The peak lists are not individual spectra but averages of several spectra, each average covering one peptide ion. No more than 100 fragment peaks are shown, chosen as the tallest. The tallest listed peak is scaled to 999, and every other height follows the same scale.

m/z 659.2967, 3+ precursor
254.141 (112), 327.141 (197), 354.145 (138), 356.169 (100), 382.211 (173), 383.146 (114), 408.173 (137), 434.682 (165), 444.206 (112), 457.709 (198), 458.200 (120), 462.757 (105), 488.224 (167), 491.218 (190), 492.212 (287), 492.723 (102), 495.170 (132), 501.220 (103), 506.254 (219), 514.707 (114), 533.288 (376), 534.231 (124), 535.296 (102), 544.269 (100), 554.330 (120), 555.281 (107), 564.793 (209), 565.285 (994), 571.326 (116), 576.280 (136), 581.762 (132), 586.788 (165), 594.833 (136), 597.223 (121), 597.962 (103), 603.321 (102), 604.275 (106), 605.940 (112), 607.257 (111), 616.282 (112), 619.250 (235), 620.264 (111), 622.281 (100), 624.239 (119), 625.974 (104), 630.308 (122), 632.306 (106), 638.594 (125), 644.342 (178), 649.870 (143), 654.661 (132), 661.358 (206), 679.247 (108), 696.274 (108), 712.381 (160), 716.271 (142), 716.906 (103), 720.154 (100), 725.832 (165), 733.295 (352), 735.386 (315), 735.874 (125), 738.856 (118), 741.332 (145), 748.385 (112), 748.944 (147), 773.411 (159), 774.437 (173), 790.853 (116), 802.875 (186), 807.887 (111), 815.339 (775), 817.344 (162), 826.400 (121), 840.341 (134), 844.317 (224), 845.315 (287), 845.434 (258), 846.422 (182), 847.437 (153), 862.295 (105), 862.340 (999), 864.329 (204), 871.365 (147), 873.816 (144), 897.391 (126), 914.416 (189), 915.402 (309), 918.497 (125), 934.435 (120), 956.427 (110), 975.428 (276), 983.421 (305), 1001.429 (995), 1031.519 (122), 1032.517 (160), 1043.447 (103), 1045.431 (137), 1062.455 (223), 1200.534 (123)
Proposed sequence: AFHWGTDVSIENMHQGF
Est. probability: 0.99
Elemental formula: C89H122N24O26S
Monoisotopic mass: 1974.8683 Da
Bond coverage: 8 of 16
Order not shown by the fragments: A1-H3, W4-D7, H14-F17
Annotated peaks:
y7 862.340
b9 1001.429
b7 815.339
y6 733.295
b9-H2O 983.421
b9-H2O++ 492.212
y7-NH3 845.315
y8 975.428
y5 619.250
y7-H2O 844.317
y9 1062.455
b8++ 457.709
b8 914.416
y4 488.224
y6-NH3 716.271
b7++ 408.173
y9-NH3 1045.431
b16-NH3++ 897.391
internal NMH 383.146
internal SIEN 444.206
y5 isotope 620.264
b9++ 501.220
b3 356.169
b11++ 622.281

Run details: Sample species: Zea mays. Fragmentation was carried out by CID.